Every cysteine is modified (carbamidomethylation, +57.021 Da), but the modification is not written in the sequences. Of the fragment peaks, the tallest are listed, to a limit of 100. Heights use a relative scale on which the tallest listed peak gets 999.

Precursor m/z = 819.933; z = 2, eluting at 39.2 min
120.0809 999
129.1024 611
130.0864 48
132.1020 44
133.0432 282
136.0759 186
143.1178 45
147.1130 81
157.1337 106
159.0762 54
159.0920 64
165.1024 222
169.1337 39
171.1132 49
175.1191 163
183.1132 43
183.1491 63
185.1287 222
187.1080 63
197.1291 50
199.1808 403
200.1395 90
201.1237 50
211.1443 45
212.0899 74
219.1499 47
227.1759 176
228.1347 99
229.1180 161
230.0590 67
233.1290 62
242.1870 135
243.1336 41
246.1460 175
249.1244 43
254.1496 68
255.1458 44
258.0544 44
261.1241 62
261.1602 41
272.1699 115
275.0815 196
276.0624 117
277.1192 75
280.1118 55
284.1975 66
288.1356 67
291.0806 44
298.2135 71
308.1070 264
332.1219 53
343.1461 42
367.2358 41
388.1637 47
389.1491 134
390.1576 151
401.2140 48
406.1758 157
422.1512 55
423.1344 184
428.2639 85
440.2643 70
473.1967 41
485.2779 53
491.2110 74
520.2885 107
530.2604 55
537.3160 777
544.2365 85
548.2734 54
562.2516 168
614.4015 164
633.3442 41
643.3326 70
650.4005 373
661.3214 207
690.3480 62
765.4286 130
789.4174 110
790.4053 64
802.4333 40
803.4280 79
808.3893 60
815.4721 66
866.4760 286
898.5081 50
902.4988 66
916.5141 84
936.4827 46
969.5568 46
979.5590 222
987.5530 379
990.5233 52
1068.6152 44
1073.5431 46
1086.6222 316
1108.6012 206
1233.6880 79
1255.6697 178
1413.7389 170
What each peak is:
m/z 120.0809: Imm-F
m/z 987.5530: b9
m/z 1086.6222: b10
m/z 133.0432: Imm-C(cam)
m/z 185.1287: b2
m/z 661.3214: int. PYETAV
m/z 136.0759: Imm-Y
m/z 246.1460: y2
m/z 562.2516: int. PYETA
m/z 229.1180: y2-17
m/z 406.1758: y3
m/z 389.1491: y3-17
m/z 157.1337: a2
m/z 228.1347: y2-18
m/z 916.5141: b8
m/z 1233.6880: b11
m/z 491.2110: int. PYET
m/z 298.2135: b3
m/z 815.4721: b7
m/z 422.1512: int. FCN
m/z 485.2779: b9-18(2+)
m/z 898.5081: b8-18
m/z 388.1637: y3-18
m/z 132.1020: y1
m/z 1068.6152: b10-18
Putative peptide: IALKPYETAVFCNL
Probability: 99%
Formula: C76H119N17O21S
Monoisotopic mass: 1637.8487 Da
Explained intensity: 34%
Bonds covered: 9 of 13
Further peaks fit a co-eluting peptide: LLGTFELTDIPPAPR [z=2] - y1 175.1191, b2 227.1759, y2 272.1699, b3 284.1975, y4 440.2643, y5 537.3160, y6 650.4005, y7 765.4286, y8 866.4760, y9 979.5590, y10 1108.6012, y11 1255.6697, y13 1413.7389

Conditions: The digesting enzyme was trypsin. Instrument: Q Exactive HF; fragmentation: HCD.